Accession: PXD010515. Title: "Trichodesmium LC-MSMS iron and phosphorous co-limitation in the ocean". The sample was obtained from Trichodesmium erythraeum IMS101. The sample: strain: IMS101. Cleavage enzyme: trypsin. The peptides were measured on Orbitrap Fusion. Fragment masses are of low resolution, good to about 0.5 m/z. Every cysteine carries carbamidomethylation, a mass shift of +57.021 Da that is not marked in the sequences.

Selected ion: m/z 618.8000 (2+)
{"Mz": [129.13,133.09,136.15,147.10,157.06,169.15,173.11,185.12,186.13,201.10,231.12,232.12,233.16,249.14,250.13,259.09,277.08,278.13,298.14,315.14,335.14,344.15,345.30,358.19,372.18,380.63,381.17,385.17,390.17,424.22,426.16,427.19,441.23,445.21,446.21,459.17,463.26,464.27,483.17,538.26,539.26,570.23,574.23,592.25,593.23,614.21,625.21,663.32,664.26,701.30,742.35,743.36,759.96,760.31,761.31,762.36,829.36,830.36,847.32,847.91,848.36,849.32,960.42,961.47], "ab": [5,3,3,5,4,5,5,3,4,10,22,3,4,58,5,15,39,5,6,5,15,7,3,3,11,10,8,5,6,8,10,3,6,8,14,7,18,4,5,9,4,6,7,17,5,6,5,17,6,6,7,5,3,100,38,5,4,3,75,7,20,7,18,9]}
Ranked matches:
1) EFISPAEQGMK, probability 99%
Calculated monoisotopic mass: 1235.5856 Da
Share of listed intensity explained: 70%
Bonds covered: 9 of 10
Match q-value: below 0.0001
Protein: Elongation factor G 1 (fusA1, Q118Z3)
Location: 533-543
Neutral mass: 1235.585 Da
Fragment annotation:
129.13  y1-H2O
147.10  y1
249.14  a2
259.09  b2-H2O
277.08  b2
278.13  y2
335.14  y3
372.18  b3-H2O
380.63  y7++
390.17  b3
424.22  y8++
445.21  y4-H2O
446.21  y4-NH3
459.17  b4-H2O
463.26  y4
464.27  y4 13C
592.25  y5
593.23  y5 13C
663.32  y6
664.26  y6 13C
742.35  y7-H2O
760.31  y7
761.31  y7 13C
829.36  y8-H2O
847.32  y8
960.42  y9
961.47  y9 13C